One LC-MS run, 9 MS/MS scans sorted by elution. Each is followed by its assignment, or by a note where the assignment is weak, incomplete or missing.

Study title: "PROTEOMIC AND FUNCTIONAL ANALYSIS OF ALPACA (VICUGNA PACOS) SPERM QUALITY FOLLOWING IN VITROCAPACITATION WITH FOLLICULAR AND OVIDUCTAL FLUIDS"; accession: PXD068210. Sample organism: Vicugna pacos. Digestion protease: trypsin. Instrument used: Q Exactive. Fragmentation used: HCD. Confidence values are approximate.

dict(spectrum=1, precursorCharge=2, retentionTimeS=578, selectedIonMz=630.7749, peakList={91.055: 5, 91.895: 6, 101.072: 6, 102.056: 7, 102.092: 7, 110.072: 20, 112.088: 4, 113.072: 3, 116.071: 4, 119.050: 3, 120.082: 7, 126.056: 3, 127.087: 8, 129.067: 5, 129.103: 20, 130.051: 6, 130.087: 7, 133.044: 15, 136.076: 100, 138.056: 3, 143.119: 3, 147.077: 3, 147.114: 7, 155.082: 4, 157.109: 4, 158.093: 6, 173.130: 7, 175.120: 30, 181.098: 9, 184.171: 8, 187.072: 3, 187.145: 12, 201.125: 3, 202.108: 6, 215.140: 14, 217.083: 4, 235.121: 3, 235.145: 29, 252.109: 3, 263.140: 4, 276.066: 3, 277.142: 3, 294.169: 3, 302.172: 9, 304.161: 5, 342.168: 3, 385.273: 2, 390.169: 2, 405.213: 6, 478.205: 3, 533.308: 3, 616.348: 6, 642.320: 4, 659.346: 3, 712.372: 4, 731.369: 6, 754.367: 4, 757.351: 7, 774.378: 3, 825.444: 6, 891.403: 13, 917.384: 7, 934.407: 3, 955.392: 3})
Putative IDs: unknown

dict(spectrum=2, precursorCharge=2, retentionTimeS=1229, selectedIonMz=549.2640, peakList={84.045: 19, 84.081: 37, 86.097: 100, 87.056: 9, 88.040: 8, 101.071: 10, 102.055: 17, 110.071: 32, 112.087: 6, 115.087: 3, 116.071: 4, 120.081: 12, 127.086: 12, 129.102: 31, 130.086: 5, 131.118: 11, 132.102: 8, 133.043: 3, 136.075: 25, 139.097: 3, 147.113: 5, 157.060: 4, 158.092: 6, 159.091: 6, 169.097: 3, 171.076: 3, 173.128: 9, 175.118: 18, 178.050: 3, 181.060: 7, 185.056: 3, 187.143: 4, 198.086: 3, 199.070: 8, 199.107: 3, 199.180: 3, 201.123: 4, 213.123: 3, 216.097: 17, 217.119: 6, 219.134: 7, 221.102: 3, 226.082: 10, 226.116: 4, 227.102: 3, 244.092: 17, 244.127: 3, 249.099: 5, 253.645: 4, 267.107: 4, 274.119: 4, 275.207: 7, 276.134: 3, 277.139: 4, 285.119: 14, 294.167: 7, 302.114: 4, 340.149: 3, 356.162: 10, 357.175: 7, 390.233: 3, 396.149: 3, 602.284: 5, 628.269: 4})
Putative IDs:
#1 NELLSQQHE - possible
Assignments: 84.045 -> immonium E-H2O | 86.097 -> immonium L/I | 87.056 -> a(1)+ | 101.071 -> immonium Q | 102.055 -> immonium E | 110.071 -> immonium H | 216.097 -> a(2)+ | 226.082 -> b(2)-H2O+ | 244.092 -> b(2)+ | 267.107 -> y(2)-H2O+ | 285.119 -> y(2)+ | 340.149 -> b(3)-NH3+ | 357.175 -> b(3)+ | 396.149 -> y(3)-NH3+ | 628.269 -> y(5)+

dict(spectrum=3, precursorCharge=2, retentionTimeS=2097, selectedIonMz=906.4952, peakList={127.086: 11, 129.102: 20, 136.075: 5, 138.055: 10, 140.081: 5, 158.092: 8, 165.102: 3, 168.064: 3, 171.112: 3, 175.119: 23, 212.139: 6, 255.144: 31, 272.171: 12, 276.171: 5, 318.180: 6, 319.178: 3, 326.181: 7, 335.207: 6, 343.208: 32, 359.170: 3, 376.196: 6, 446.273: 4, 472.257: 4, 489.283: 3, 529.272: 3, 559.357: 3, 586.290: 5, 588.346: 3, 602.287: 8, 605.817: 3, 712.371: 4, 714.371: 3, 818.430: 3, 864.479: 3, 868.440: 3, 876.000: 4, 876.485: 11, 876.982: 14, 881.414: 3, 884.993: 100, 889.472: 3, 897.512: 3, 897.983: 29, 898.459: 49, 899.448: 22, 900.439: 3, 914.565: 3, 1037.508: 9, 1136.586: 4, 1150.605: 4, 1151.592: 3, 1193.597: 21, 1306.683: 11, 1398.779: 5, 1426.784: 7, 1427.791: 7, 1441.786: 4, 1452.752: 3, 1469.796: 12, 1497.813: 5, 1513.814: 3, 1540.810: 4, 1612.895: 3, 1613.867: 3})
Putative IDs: no confident match

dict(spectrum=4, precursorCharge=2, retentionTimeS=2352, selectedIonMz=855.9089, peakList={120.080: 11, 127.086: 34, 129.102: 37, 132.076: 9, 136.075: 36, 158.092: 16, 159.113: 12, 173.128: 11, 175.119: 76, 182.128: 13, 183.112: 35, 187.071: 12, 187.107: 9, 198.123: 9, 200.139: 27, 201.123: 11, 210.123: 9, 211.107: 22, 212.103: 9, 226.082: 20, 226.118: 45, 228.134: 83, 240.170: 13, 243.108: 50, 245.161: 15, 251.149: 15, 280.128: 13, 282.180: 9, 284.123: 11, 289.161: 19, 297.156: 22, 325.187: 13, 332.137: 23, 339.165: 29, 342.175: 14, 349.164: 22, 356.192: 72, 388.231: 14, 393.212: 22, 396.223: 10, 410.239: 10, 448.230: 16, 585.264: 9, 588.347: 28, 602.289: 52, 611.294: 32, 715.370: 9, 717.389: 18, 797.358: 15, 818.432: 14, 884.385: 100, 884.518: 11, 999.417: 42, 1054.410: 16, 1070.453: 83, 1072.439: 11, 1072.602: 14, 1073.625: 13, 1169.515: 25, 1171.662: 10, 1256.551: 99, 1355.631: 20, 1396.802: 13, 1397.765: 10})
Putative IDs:
#1 LNQVSVADSGEYVC[+71.0371]R - probable
Modifications: propionamide on C14; Formula: C71H115N21O26S; Matched intensity: 59%; Residues the ladder does not order: L1-N2, G10-E11
Assignments: 136.075 -> immonium Y | 158.092 -> y(1)-NH3+ | 159.113 -> int(VS-CO) | 175.119 -> y(1)+ | 187.071 -> int(AD) | 187.107 -> int(VS) | 200.139 -> a(2)+ | 210.123 -> b(2)-H2O+ | 211.107 -> b(2)-NH3+ | 228.134 -> b(2)+ | 243.108 -> int(NQ) | 332.137 -> y(2)-NH3+ | 339.165 -> b(3)-NH3+ | 342.175 -> int(NQV) | 349.164 -> y(2)+ | 356.192 -> b(3)+ | 448.230 -> y(3)+ | 585.264 -> y(10)++ | 611.294 -> y(4)+ | 797.358 -> y(6)+ | 884.385 -> y(7)+ | 999.417 -> y(8)+ | 1070.453 -> y(9)+ | 1169.515 -> y(10)+ | 1256.551 -> y(11)+ | 1355.631 -> y(12)+

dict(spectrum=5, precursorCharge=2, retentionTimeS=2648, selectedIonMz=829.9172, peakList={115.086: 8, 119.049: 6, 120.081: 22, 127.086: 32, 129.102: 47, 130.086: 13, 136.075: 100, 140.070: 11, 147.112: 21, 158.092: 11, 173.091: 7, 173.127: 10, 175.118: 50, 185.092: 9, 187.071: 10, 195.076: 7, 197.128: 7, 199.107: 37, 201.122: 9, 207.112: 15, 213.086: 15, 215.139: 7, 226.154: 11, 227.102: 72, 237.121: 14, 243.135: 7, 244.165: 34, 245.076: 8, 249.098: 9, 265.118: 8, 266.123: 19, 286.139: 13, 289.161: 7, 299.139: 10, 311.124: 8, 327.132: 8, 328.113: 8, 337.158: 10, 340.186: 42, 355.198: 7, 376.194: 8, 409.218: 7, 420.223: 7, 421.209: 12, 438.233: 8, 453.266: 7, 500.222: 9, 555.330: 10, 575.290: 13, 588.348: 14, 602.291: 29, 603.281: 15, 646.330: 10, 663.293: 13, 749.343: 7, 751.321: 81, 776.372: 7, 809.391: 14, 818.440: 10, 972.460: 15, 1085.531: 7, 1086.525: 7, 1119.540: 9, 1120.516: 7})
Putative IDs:
#1 YAPELLYYAHQYK - confident
Modifications: none; Formula: C81H111N17O21; Matched intensity: 36%; Specificity: one end was not made by the enzyme; Residues the ladder does not order: Y1-L5, Q11-Y12
Assignments: 129.102 -> y(1)-H2O+ | 130.086 -> y(1)-NH3+ | 136.075 -> immonium Y | 147.112 -> y(1)+ | 207.112 -> a(2)+ | 337.158 -> int(AHQ) | 340.186 -> int(PEL) | 420.223 -> y(3)-H2O+ | 421.209 -> y(3)-NH3+ | 438.233 -> y(3)+ | 453.266 -> int(PELL) | 500.222 -> int(YAHQ) | 575.290 -> y(4)+ | 602.291 -> b(10)-H2O++ | 646.330 -> y(5)+ | 809.391 -> y(6)+ | 972.460 -> y(7)+ | 1085.531 -> y(8)+ | 1086.525 -> y(8)+ isotope

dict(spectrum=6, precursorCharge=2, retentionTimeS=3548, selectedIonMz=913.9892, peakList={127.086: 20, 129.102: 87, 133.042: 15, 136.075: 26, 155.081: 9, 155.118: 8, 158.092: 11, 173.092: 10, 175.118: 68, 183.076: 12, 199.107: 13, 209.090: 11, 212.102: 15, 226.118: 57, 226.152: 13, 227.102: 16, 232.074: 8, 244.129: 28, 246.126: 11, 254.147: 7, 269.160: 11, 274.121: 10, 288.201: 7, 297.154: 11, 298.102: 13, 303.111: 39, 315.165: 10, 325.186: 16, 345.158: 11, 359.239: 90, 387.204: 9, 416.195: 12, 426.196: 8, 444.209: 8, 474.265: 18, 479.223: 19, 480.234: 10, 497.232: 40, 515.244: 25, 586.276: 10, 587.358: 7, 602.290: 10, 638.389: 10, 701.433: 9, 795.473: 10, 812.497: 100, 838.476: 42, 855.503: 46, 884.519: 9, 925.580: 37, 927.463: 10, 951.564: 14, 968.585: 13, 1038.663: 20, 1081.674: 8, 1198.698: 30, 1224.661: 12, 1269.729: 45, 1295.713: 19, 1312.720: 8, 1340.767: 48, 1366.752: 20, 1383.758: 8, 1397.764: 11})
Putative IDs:
#1 EADKAAC[+57.0215]LLPK[+43.0058]IDALR - possible
#2 EADK[+43.0058]AAC[+57.0215]LLPKIDALR - unlikely
Positional isomers that this scan does not fully resolve.
Assignments for the first candidate: 133.042 -> immonium C(cam) | 158.092 -> y(1)-NH3+ | 173.092 -> a(2)+ | 175.118 -> y(1)+ | 183.076 -> b(2)-H2O+ | 288.201 -> y(2)+ | 298.102 -> b(3)-H2O+ | 303.111 -> int(AAC[+57.0215]) | 315.165 -> int(ADK) | 345.158 -> int(AC[+57.0215]L) | 359.239 -> y(3)+ | 387.204 -> int(C[+57.0215]LL) | 416.195 -> int(AAC[+57.0215]L) | 426.196 -> b(4)-H2O+ | 444.209 -> b(4)+ | 474.265 -> y(4)+ | 497.232 -> b(5)-H2O+ | 515.244 -> b(5)+ | 586.276 -> b(6)+ | 587.358 -> y(5)+ | 838.476 -> y(7)-NH3+ | 855.503 -> y(7)+ | 951.564 -> y(8)-NH3+ | 968.585 -> y(8)+ | 1081.674 -> y(9)+ | 1224.661 -> y(10)-NH3+ | 1295.713 -> y(11)-NH3+ | 1312.720 -> y(11)+ | 1366.752 -> y(12)-NH3+ | 1383.758 -> y(12)+

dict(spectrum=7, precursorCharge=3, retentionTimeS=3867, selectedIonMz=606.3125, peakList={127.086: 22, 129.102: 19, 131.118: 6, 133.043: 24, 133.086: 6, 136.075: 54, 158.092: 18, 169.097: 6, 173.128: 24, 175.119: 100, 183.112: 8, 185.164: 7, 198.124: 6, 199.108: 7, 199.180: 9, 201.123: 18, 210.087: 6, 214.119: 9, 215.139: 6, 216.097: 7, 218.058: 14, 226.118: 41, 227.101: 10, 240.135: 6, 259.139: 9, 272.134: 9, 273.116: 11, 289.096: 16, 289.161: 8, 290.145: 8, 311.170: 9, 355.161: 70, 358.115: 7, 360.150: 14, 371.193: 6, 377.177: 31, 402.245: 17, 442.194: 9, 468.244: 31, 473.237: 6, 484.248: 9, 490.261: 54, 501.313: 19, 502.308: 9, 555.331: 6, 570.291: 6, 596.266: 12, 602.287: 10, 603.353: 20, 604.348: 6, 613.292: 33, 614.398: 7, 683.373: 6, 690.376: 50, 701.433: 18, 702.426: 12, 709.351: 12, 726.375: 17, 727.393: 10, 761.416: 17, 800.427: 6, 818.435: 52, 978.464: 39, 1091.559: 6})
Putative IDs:
#1 [+43.0058]-KSPQELLC[+57.0215]GASLISDR - possible
#2 K[+43.0058]SPQELLC[+57.0215]GASLISDR - possible
Positional isomers that this scan does not fully resolve.
Assignments for the first candidate: 133.043 -> immonium C(cam) | 158.092 -> y(1)-NH3+ | 173.128 -> int(SL-CO) | 175.119 -> y(1)+ | 183.112 -> int(SL-H2O) | 198.124 -> int(PQ-CO) | 201.123 -> int(SL) | 216.097 -> int(GAS) | 218.058 -> int(C[+57.0215]G) | 226.118 -> int(PQ) | 259.139 -> b(2)+ | 272.134 -> y(2)-H2O+ | 273.116 -> y(2)-NH3+ | 289.096 -> int(C[+57.0215]GA) | 290.145 -> y(2)+ | 355.161 -> int(PQE) | 360.150 -> y(3)-NH3+ | 371.193 -> int(QEL) | 377.177 -> y(3)+ | 442.194 -> int(SPQE) | 468.244 -> int(PQEL) | 473.237 -> y(4)-NH3+ | 484.248 -> b(4)+ | 490.261 -> y(4)+ | 596.266 -> b(5)-NH3+ | 613.292 -> b(5)+ | 690.376 -> y(6)+ | 709.351 -> b(6)-NH3+ | 726.375 -> b(6)+ | 761.416 -> y(7)+ | 800.427 -> y(8)-H2O+ | 818.435 -> y(8)+ | 978.464 -> y(9)+

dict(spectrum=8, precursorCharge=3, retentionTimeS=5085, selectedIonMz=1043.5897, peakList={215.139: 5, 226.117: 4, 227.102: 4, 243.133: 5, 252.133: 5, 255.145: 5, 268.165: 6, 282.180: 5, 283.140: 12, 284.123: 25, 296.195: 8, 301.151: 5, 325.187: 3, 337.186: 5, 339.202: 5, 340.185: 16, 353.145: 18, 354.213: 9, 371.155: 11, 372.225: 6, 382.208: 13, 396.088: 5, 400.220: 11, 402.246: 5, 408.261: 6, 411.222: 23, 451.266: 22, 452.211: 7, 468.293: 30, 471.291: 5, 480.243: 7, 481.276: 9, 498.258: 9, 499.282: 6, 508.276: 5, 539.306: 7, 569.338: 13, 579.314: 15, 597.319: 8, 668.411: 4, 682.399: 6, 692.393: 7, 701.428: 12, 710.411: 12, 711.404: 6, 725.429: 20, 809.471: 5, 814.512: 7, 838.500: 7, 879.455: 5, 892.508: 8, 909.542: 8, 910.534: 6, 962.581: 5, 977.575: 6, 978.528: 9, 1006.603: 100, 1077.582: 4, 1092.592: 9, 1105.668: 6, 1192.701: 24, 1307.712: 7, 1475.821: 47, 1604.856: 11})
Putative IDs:
#1 VVGGSVPLEASVLVTIEPADSVPALGVTPPVR isolated at M+3 - probable
Modifications: none; Formula: C141H237N35O44; Matched intensity: 70%; Residues the ladder does not order: V1-S5, P7-I16, P18-A19, P29-R32
Assignments: 215.139 -> int(TI) | 227.102 -> int(EP) | 243.133 -> int(LE) | 268.165 -> int(VPA) | 282.180 -> int(PAL) | 284.123 -> int(PAD) | 301.151 -> int(VGGS) | 339.202 -> int(PALG) | 340.185 -> int(PLE) | 354.213 -> y(3)-NH3+ | 371.155 -> int(PADS) | 372.225 -> a(5)+ | 382.208 -> b(5)-H2O+ | 400.220 -> b(5)+ | 411.222 -> int(PLEA) | 451.266 -> y(4)-NH3+ | 468.293 -> y(4)+ | 471.291 -> a(6)+ | 481.276 -> b(6)-H2O+ | 499.282 -> b(6)+ | 569.338 -> y(5)+ | 597.319 -> int(PLEASV) | 668.411 -> y(6)+ | 725.429 -> y(7)+ | 838.500 -> y(8)+ | 892.508 -> y(9)-NH3+ | 909.542 -> y(9)+ | 978.528 -> b(11)-H2O+ | 1006.603 -> y(10)+ | 1077.582 -> b(12)-H2O+ | 1105.668 -> y(11)+ | 1192.701 -> y(12)+ | 1307.712 -> y(13)+ | 1475.821 -> y(15)+ | 1604.856 -> y(16)+

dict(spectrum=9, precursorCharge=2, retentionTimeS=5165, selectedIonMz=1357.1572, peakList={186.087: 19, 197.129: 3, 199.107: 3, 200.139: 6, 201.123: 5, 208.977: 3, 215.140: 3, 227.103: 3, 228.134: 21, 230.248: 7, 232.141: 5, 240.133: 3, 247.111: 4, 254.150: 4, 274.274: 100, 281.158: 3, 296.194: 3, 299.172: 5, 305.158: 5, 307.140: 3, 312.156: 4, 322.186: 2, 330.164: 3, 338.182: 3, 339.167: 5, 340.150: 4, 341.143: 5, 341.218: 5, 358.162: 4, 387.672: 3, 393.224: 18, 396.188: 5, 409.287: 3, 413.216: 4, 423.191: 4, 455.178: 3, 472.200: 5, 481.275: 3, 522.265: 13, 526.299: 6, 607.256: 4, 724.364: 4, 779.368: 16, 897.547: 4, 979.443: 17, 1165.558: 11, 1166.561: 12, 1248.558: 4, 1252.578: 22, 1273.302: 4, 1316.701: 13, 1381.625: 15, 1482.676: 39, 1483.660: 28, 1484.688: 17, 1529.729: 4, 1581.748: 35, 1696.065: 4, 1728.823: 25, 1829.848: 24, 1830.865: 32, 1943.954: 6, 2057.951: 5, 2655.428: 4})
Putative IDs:
#1 GQLNLEDITFVTESSVAEQEEAFR isolated at M+1 - confident
Modifications: none; Formula: C117H182N30O44; Matched intensity: 61%; Residues the ladder does not order: G1-Q2, D7-I8, S15-V16, A17-E18, Q19-E20, F23-R24
Assignments: 186.087 -> b(2)+ | 197.129 -> int(IT-H2O) | 200.139 -> int(LN-CO) | 201.123 -> int(VT) | 215.140 -> int(IT) | 228.134 -> int(LN) | 281.158 -> b(3)-H2O+ | 299.172 -> b(3)+ | 305.158 -> y(2)-NH3+ | 312.156 -> int(DIT-H2O) | 322.186 -> y(2)+ | 330.164 -> int(DIT) | 340.150 -> int(LED-H2O) | 341.218 -> int(LNL) | 358.162 -> int(LED) | 393.224 -> y(3)+ | 396.188 -> b(4)-NH3+ | 413.216 -> b(4)+ | 472.200 -> int(NLED) | 522.265 -> y(4)+ | 526.299 -> b(5)+ | 779.368 -> y(6)+ | 979.443 -> y(8)+ | 1165.558 -> y(10)+ | 1166.561 -> y(10)+ isotope | 1252.578 -> y(11)+ | 1381.625 -> y(12)+ | 1482.676 -> y(13)+ | 1529.729 -> b(14)-H2O+ | 1581.748 -> y(14)+ | 1728.823 -> y(15)+ | 1829.848 -> y(16)+ | 1830.865 -> y(16)+ isotope | 2057.951 -> y(18)+